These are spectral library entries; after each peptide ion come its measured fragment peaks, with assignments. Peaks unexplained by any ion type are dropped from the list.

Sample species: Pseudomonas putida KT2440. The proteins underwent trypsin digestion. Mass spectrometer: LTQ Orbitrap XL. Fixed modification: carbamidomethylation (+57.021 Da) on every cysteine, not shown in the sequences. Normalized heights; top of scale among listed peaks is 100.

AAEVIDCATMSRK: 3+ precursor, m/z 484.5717
102.055 21 immonium E
115.087 100 a2
143.082 94 b2
201.087 14 internal-AE
201.124 50 internal-EV-CO
229.119 38 internal-EV
272.124 29 b3
427.204 46 y7++
521.289 5 y4
541.263 59 y9++
590.795 20 y10++
622.334 40 y5
646.318 11 y11-H2O++
655.307 11 y11++
693.373 24 y6
853.405 30 y7
968.428 73 y8
1081.516 19 y9
How sure: confident, 99%

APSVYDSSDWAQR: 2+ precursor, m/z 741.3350
141.102 36 a2
169.097 26 b2
175.119 6 y1
185.092 5 internal-PS
238.117 21 b3-H2O
256.129 35 b3
337.187 6 b4-H2O
560.290 22 y4
705.817 20 y12++
849.384 42 y7
964.409 58 y8
1127.475 100 y9
1226.541 13 y10
How sure: confident, 99%

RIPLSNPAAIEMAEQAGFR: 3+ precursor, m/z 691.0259
175.119 7 y1
379.210 18 y3
389.732 33 b7++
425.249 35 b8++
450.243 16 y4
460.767 48 b9++
578.304 20 y5
681.403 100 b6
707.344 60 y6
778.383 74 y7
849.503 8 b8
909.420 75 y8
920.529 91 b9
1038.466 71 y9
1151.560 17 y10
1222.597 16 y11
How sure: fairly confident, 90%